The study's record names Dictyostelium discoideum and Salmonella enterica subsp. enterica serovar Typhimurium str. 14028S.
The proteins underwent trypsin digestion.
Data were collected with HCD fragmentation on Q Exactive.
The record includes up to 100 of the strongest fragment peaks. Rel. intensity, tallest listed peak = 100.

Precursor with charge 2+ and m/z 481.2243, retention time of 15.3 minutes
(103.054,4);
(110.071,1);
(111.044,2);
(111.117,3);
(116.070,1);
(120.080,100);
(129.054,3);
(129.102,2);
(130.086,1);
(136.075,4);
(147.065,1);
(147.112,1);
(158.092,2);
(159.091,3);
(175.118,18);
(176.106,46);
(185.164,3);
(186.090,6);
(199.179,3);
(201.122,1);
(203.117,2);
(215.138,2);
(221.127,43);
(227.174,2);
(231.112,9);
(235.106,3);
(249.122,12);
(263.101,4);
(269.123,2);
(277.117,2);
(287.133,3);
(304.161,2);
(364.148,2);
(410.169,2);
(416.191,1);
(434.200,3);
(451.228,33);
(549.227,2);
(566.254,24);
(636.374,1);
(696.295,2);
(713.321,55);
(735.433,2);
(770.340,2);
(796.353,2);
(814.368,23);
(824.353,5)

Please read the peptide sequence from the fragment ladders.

The 2+ precursor at m/z 481.2243 corresponds to a neutral mass of 960.434 Da.

y series, C-terminal residue first, counted from water plus a proton (19.018):
y1 175.118: +156.100 = R
y2 304.161: +129.043 = E
y3 451.228: +147.067 = F
y4 566.254: +115.026 = D
y5 713.321: +147.067 = F
y6 814.368: +101.047 = T
Mass difference, last y ion to MH+: 147.07 = F

Record: peptide FTFDFER, matched; mass 960.434 Da, calculated.

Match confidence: almost certain
Peaks accounted for:
175.118: y1 +R
304.161: y2 +E
451.228: y3 +F
566.254: y4 +D
713.321: y5 +F
814.368: y6 +T
249.122: b2 +FT
158.092: y1-NH3
287.133: y2-NH3
434.200: y3-NH3
549.227: y4-NH3
696.295: y5-NH3
796.353: y6-H2O
231.112: b2-H2O
221.127: a2
235.106: FD-CO internal
263.101: FD internal
277.117: FE internal
364.148: TFD internal
410.169: FDF internal
120.080: F immonium